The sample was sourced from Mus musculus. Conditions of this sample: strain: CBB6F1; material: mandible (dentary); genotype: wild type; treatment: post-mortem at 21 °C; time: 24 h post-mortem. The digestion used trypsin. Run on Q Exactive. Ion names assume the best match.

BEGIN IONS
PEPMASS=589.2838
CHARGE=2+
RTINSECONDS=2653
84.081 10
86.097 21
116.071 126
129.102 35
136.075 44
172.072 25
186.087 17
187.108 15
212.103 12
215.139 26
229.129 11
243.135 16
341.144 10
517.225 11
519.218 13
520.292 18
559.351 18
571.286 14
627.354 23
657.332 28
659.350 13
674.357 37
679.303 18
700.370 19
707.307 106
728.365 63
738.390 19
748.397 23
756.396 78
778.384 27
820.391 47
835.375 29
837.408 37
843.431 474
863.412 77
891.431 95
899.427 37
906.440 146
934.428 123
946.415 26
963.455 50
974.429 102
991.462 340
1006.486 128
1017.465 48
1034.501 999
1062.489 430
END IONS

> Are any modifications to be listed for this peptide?
None.

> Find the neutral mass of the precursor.
From (m/z − 1.00728) × 2 we get 1176.553 Da.

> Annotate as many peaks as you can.
y1 +P = 116.071, y2 +A = 187.108, y7 = 627.354, y8 +E = 756.396, y9 +S = 843.431, y10 +Y = 1006.486, b2 +GN = 172.072, b6 = 707.307, b8 +VG = 863.412, b9 +A = 934.428, b10 +G = 991.462, b11 +A = 1062.489, y8-H2O = 738.390, b10-NH3 = 974.429, a9 = 906.440, a10 = 963.455, a11 = 1034.501, internal GAG = 186.087, Y immonium = 136.075

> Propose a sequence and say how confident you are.
- GNYSERVGAGAP - secure, 99%